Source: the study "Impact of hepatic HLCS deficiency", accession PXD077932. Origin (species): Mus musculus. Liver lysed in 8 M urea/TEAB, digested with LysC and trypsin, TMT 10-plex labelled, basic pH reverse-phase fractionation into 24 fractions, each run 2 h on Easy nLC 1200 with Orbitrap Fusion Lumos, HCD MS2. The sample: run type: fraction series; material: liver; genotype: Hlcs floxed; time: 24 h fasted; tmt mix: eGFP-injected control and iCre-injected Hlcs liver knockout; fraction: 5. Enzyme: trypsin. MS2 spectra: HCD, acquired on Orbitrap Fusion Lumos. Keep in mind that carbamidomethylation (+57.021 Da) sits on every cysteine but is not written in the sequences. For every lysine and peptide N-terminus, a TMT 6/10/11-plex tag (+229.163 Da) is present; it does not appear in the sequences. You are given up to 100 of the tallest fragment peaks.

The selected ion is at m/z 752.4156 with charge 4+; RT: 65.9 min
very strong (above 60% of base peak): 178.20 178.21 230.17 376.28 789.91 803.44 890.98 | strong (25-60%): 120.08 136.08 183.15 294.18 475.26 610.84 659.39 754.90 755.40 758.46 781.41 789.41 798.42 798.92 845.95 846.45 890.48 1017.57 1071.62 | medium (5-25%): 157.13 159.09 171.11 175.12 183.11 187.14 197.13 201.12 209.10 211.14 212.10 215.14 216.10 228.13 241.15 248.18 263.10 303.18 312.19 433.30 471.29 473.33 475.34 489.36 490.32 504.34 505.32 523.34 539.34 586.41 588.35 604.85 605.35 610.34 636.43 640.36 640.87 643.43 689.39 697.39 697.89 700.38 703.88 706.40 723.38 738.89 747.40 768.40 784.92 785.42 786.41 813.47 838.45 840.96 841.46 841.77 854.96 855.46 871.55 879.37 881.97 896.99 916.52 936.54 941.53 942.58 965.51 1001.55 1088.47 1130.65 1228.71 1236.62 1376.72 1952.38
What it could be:
1. QSTLVIAEHANDSLAPITLNTITAAGR: high
Calculated monoisotopic mass: 3005.6349 Da
Mass error: -0.5 ppm
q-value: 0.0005
Taxon: Mus musculus
Termini: one end was not made by the enzyme
Residues whose order the peaks leave open: Q1-L4, T23-A24, A25-G26
Annotated peaks: {"175.12": "y1", "183.11": "int. SL-H2O", "183.15": "int. PI-CO", "187.14": "int. TL-CO", "197.13": "int. TL-H2O", "201.12": "int. SL", "209.10": "int. HA", "211.14": "int. PI", "215.14": "int. TL", "216.10": "int. NT", "228.13": "int. LN", "230.17": "tag ion", "294.18": "int. PIT-H2O", "303.18": "y3", "312.19": "int. PIT", "475.26": "y5", "588.35": "y6", "604.85": "b9++", "605.35": "y12-H2O++", "640.36": "b10++", "640.87": "y13-H2O++", "659.39": "b4", "689.39": "y7", "697.39": "b11++", "697.89": "b11++ 13C", "754.90": "b12++", "755.40": "b12++ 13C", "758.46": "b5", "785.42": "y8-H2O", "786.41": "y8-NH3", "789.41": "b13-H2O++", "798.42": "b13++", "798.92": "b13++ 13C", "803.44": "y8", "845.95": "b14-H2O++", "846.45": "b14-H2O++ 13C", "854.96": "b14++", "855.46": "y17-H2O++", "871.55": "b6", "890.48": "b15++", "890.98": "y18-H2O++", "916.52": "y9", "942.58": "b7", "1017.57": "y10", "1071.62": "b8", "1130.65": "y11"}